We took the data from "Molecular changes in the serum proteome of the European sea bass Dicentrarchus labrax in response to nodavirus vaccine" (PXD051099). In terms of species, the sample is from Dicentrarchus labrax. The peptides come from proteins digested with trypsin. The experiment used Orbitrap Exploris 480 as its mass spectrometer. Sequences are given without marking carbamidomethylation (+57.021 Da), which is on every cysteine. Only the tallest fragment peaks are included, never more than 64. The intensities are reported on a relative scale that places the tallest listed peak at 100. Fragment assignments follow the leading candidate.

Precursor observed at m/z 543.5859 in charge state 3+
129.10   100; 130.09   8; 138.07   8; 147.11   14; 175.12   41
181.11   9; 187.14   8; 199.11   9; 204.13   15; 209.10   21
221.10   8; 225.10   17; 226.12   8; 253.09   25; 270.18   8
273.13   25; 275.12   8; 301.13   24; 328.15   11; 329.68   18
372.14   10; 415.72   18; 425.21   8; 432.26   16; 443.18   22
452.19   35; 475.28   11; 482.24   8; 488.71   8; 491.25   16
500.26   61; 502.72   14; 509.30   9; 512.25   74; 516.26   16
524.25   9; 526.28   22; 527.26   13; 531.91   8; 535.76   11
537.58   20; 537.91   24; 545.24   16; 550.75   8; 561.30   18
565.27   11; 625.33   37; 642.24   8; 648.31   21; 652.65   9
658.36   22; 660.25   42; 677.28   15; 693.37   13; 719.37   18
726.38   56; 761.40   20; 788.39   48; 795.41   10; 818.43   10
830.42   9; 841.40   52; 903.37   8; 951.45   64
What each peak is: 175.12 (y1 +R), 425.21 (y3 +SY), 512.25 (y4 +S), 625.33 (y5 +L), 726.38 (y6 +T), 841.40 (y7 +D), 660.25 (b5), 903.37 (b7 +KD), 452.19 (b7^2), 502.72 (b8^2 +T), 642.24 (b5-18), 443.18 (b7-18^2), 537.58 (precursor-18^3), 537.91 (precursor-17^3)
Peptide candidates:
1. NRCNDKDTLSSYR, 99%
Modified residues: only the fixed ones
Formula: C64H105N23O25S
Calculated mass: 1627.7373 Da
Explained intensity: 33%
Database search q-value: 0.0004
From protein: Uncharacterized protein (A0A8P4KDQ9)
Protein positions: 111-123
Species: Dicentrarchus labrax
Observed mass: 1627.736 Da